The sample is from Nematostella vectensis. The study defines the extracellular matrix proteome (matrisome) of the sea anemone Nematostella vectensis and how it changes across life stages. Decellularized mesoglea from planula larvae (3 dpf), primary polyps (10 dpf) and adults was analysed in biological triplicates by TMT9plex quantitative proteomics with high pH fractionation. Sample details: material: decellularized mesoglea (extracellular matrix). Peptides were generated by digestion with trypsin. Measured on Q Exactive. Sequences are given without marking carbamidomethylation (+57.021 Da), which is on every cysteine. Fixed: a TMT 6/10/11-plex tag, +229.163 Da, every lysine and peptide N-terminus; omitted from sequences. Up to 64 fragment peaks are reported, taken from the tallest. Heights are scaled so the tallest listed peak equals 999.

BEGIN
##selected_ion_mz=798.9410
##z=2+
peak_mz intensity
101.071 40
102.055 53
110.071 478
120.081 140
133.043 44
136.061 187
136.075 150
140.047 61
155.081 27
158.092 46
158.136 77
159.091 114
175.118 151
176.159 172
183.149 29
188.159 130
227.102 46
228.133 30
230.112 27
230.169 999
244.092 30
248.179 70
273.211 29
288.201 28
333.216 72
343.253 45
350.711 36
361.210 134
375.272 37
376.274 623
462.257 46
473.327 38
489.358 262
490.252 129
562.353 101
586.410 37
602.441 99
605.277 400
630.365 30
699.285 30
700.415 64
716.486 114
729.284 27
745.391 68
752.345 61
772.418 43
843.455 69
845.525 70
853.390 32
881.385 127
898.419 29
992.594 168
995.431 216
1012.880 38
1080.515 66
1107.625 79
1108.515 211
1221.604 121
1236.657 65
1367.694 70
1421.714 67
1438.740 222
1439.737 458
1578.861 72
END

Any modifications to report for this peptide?
Yes, namely deamidation on Q5.

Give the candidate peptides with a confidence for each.
MEDFQ(deam)NLLK - high

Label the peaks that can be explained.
{"imm. E": 102.055, "imm. F": 120.081, "internal-NL": 228.133, "whole tag": 230.169, "internal-Q(deam)N": 244.092, "a1": 333.216, "b1": 361.210, "y1": 376.274, "a2": 462.257, "y2": 489.358, "b2": 490.252, "y3": 602.441, "b3": 605.277, "y4": 716.486, "b4": 752.345, "y5": 845.525, "a5": 853.390, "b5": 881.385, "y6": 992.594, "b6": 995.431, "a7": 1080.515, "y7": 1107.625, "b7": 1108.515, "b8": 1221.604, "y8": 1236.657}

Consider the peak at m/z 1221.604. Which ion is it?
m/z 1221.604 is assigned as b8, that is, the first 8 residues (MEDFQNLL), charge 1+.

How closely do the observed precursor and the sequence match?
The theoretical m/z is 798.9390, which gives an error of +2.5 ppm.

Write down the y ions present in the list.
y1, y2, y3, y4, y5, y6, y7 and y8.

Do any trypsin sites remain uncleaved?
There are none.